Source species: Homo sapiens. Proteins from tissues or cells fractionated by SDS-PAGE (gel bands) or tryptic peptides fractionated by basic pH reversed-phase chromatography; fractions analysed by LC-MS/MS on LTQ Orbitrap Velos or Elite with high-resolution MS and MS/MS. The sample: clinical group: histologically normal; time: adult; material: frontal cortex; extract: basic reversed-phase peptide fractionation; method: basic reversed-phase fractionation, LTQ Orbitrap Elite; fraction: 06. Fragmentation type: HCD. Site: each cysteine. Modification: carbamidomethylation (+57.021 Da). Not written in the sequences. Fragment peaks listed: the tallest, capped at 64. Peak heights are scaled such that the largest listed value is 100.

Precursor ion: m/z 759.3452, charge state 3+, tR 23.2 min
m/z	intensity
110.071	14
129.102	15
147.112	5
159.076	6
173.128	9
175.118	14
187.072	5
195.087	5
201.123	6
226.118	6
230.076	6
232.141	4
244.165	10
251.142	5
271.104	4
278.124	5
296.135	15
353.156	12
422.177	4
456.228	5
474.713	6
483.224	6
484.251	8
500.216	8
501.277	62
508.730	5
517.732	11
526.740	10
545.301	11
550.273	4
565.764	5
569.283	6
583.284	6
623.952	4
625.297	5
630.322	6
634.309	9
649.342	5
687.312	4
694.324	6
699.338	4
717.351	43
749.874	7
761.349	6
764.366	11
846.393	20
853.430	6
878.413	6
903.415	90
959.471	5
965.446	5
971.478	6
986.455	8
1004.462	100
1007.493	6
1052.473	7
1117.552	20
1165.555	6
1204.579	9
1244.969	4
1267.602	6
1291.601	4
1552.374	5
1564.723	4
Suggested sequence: SSHGCKVDNSSLTGESEPQTR, almost certain, 99%
Calculated monoisotopic mass: 2275.0135 Da | Mass error: +0.1 ppm | Bond coverage: 10 of 20 | Source protein: Sodium/potassium-transporting ATPase subunit alpha-2 (ATP1A2, P50993) | Residues whose order the peaks leave open: S1-N9, P18-T20
Annotation:
175.118  y1 +R
501.277  y4 +PQT
251.142  y4++
630.322  y5 +E
717.351  y6 +S
846.393  y7 +E
903.415  y8 +G
1004.462  y9 +T
1117.552  y10 +L
1204.579  y11 +S
1291.601  y12 +S
687.312  b13++
484.251  y4-NH3
699.338  y6-H2O
986.455  y9-H2O
550.273  y10-H2O++
694.324  y13-H2O++
159.076  internal TG
173.128  internal SL-CO
187.072  internal GE
195.087  internal HG
201.123  internal SL
226.118  internal PQ
230.076  internal DN
110.071  immonium H